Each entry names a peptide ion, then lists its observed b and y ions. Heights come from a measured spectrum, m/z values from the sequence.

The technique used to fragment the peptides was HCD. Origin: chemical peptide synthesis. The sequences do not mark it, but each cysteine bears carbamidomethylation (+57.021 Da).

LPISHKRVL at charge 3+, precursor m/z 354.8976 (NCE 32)
    132.102 = 1 y1
    211.144 = 12 b2
    326.716 = 26 y5²⁺
    370.232 = 44 y6²⁺
    387.271 = 12 y3
    426.774 = 24 y7²⁺
    466.295 = 4 b8²⁺
    475.301 = 24 y8²⁺
    515.366 = 36 y4
    652.425 = 22 y5
    739.457 = 100 y6
    852.541 = 22 y7

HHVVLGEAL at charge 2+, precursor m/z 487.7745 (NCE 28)
    132.102 = 56 y1
    203.139 = 62 y2
    237.135 = 3 b4²⁺
    275.125 = 27 b2
    293.677 = 5 b5²⁺
    322.187 = 15 b6²⁺
    332.182 = 1 y3
    374.194 = 24 b3
    386.709 = 56 b7²⁺
    389.203 = 2 y4
    422.227 = 14 b8²⁺
    473.262 = 45 b4
    502.287 = 3 y5
    586.346 = 46 b5
    643.367 = 32 b6
    772.410 = 100 b7
    843.447 = 46 b8

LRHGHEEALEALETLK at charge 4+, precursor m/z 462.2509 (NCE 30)
    147.113 = 15 y1
    260.197 = 8 y2
    270.192 = 3 b2
    301.169 = 3 b5²⁺
    302.189 = 3 y5²⁺
    361.245 = 12 y3
    365.691 = 9 b6²⁺
    415.211 = 1 b11³⁺
    430.212 = 40 b7²⁺
    465.731 = 100 b8²⁺
    490.287 = 29 y4
    522.273 = 26 b9²⁺
    578.304 = 1 y15³⁺
    586.794 = 45 b10²⁺
    601.332 = 6 b5
    603.371 = 18 y5
    622.313 = 22 b11²⁺
    674.408 = 18 y6
    730.374 = 1 b6
    803.451 = 5 y7
    859.417 = 1 b7
    930.454 = 5 b8

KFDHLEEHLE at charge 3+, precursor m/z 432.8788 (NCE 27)
    148.060 = 63 y1
    261.145 = 45 y2
    264.632 = 9 b4²⁺
    321.174 = 6 b5²⁺
    385.190 = 16 y6²⁺
    385.695 = 7 b6²⁺
    391.198 = 5 b3
    398.203 = 13 y3
    450.217 = 4 b7²⁺
    453.719 = 24 y7²⁺
    511.233 = 60 y8²⁺
    518.746 = 88 b8²⁺
    527.246 = 15 y4
    528.257 = 40 b4
    575.288 = 12 b9²⁺
    584.767 = 100 y9²⁺
    641.341 = 4 b5
    656.289 = 36 y5
    769.373 = 18 y6
    770.383 = 8 b6
    899.426 = 13 b7
    1036.485 = 3 b8

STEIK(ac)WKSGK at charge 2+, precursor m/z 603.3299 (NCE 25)
    147.113 = 21 y1
    189.087 = 34 b2
    204.134 = 23 y2
    291.166 = 66 y3
    318.130 = 56 b3
    388.227 = 3 y6²⁺
    419.261 = 28 y4
    431.214 = 22 b4
    444.769 = 23 y7²⁺
    509.290 = 67 y8²⁺
    559.814 = 28 y9²⁺
    601.319 = 31 b5
    605.341 = 88 y5
    775.446 = 100 y6
    787.398 = 18 b6
    888.530 = 53 y7
    915.493 = 7 b7
    1002.525 = 15 b8
    1017.573 = 45 y8
    1059.547 = 8 b9

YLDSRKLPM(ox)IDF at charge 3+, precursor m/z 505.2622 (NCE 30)
    166.086 = 100 y1
    277.155 = 18 b2
    281.113 = 35 y2
    392.182 = 8 b3
    438.751 = 4 b7²⁺
    487.277 = 5 b8²⁺
    560.795 = 31 b9²⁺
    561.802 = 25 y9²⁺
    617.337 = 13 b10²⁺
    619.316 = 42 y10²⁺
    638.285 = 7 y5
    674.850 = 74 b11²⁺
    675.858 = 51 y11²⁺
    763.410 = 4 b6
    876.494 = 15 b7

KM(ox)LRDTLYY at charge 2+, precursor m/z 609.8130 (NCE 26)
    182.081 = 24 y1
    345.145 = 39 y2
    437.744 = 25 b7²⁺
    519.276 = 100 b8²⁺
    660.350 = 4 b5
    761.397 = 4 b6
    874.482 = 43 b7
    943.488 = 8 y7
    1037.545 = 22 b8
    1090.524 = 16 y8

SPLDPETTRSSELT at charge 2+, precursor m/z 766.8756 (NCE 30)
    120.066 = 3 y1
    185.092 = 27 b2
    233.150 = 5 y2
    298.176 = 18 b3
    413.203 = 84 b4
    510.256 = 1 b5
    560.778 = 12 y10²⁺
    639.298 = 2 b6
    650.804 = 12 b12²⁺
    692.357 = 2 y6
    707.346 = 9 b13²⁺
    723.360 = 10 y13²⁺
    793.405 = 4 y7
    894.453 = 8 y8
    1023.495 = 4 y9
    1084.527 = 1 b10
    1120.548 = 100 y10
    1235.575 = 23 y11
    1300.602 = 5 b12
    1348.659 = 7 y12

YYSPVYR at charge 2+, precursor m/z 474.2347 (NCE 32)
    175.119 = 22 y1
    267.655 = 11 y4²⁺
    327.134 = 10 b2
    338.182 = 7 y2
    414.166 = 2 b3
    437.251 = 9 y3
    534.303 = 36 y4
    621.336 = 100 y5
    784.399 = 29 y6

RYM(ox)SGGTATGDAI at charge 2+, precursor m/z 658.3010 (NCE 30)
    132.102 = 22 y1
    203.139 = 49 y2
    385.169 = 7 b7²⁺
    420.687 = 13 b8²⁺
    467.207 = 14 b3
    471.211 = 38 b9²⁺
    476.235 = 13 y5
    554.239 = 6 b4
    557.235 = 19 b11²⁺
    592.754 = 5 b12²⁺
    611.261 = 6 b5
    668.282 = 13 b6
    769.330 = 36 b7
    840.367 = 100 b8
    941.415 = 37 b9
    998.436 = 16 b10
    1113.463 = 68 b11
    1184.500 = 30 b12

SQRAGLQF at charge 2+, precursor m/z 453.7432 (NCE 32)
    166.086 = 55 y1
    216.098 = 6 b2
    250.632 = 4 b5²⁺
    294.145 = 4 y2
    307.174 = 8 b6²⁺
    371.204 = 3 b7²⁺
    372.199 = 13 b3
    443.236 = 6 b4
    500.258 = 46 b5
    613.342 = 100 b6
    691.389 = 12 y6
    741.400 = 51 b7

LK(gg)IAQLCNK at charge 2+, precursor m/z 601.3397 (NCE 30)
    147.113 = 8 y1
    261.156 = 12 y2
    356.229 = 29 b2
    421.186 = 20 y3
    469.313 = 15 b3
    534.270 = 17 y4
    540.350 = 4 b4
    544.798 = 22 y8²⁺
    662.329 = 15 y5
    668.409 = 7 b5
    733.366 = 56 y6
    781.493 = 6 b6
    846.450 = 100 y7
    941.524 = 3 b7
    1088.588 = 6 y8

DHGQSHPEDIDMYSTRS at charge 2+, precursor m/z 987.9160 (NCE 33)
    253.093 = 37 b2
    310.115 = 21 b3
    438.173 = 28 b4
    450.231 = 7 y4
    525.205 = 25 b5
    613.294 = 9 y5
    616.252 = 17 b11²⁺
    662.264 = 37 b6
    725.817 = 9 y12²⁺
    744.334 = 57 y6
    859.361 = 16 y7
    861.873 = 36 y15²⁺
    930.402 = 62 y16²⁺
    935.395 = 12 b16²⁺
    972.445 = 31 y8
    1003.386 = 9 b9
    1087.472 = 15 y9
    1231.497 = 6 b11
    1313.568 = 100 y11
    1450.627 = 10 y12
    1537.659 = 7 y13